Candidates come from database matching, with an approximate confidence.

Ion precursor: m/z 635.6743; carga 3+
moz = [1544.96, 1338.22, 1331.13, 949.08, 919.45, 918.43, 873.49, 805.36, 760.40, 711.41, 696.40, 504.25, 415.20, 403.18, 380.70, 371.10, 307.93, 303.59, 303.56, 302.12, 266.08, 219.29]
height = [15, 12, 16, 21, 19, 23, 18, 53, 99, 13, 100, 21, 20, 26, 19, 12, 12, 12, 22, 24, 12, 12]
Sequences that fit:
1) NLQASPHGNIIKQNQSR (90%)
PTMs: none | Molecular formula: C79H133N29O26 | Calculated monoisotopic mass: 1903.9977 Da | Mass error: +1.8 ppm | Bond coverage: 4 of 16 | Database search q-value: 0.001 | Source protein: ATP binding cassette subfamily C member 13 (ABCC13, A0ABI0NSI9) | Position in protein: 627-643 | Taxon: Bos taurus | Neutral mass: 1904.001 Da | Order not fixed by the main ion series: N1-N9, K12-Q13, N14-R17
Ions assigned:
504.25 y4
760.40 y6
380.70 y6 2+
873.49 y7
919.45 b9

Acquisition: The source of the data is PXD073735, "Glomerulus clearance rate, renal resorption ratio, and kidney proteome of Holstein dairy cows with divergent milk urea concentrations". The origin of the sample is Bos taurus. Recorded for this sample: strain: German Holstein; material: kidney cortex and medulla; medium: total mixed ration, 15% crude protein. Proteins were digested with trypsin. For these measurements the instrument was Q Exactive HF.